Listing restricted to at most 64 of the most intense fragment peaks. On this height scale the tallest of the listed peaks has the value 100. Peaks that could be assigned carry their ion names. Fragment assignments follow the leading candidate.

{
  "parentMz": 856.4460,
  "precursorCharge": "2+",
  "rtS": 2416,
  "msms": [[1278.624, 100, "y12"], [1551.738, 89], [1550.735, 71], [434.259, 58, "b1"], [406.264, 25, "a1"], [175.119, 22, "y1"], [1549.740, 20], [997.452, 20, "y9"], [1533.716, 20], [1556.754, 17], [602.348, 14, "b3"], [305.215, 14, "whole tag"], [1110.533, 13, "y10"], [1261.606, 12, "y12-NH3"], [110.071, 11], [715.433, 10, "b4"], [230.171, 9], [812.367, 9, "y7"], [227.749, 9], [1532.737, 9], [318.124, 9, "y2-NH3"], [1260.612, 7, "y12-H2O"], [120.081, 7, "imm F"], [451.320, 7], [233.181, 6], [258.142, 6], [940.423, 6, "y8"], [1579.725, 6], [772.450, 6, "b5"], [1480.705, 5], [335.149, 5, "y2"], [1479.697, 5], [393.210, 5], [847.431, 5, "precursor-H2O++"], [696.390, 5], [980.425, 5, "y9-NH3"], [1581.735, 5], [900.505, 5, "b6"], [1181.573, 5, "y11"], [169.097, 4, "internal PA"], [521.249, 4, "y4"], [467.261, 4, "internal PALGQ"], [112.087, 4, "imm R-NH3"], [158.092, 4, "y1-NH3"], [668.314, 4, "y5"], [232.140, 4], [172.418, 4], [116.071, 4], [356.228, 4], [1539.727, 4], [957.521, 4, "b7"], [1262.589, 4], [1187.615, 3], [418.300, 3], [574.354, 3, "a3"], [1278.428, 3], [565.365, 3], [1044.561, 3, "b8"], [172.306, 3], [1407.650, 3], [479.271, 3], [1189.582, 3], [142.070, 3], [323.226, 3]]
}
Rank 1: (tmtpro)-EPALGQGSFSVC(cam)R
Confidence in the match: very strong
Modifications: a TMTpro tag on the N-terminus and carbamidomethylation on C12; Elemental formula: C67[13C]7H119N19[15N]2O23S; Calculated mass: 1710.8684 Da; Source protein: Ribosomal protein S6 kinase alpha-4 (RPS6KA4, O75676); Organism: Homo sapiens

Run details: The sample under study is from Homo sapiens. The protease used was trypsin. The method of fragmentation was HCD.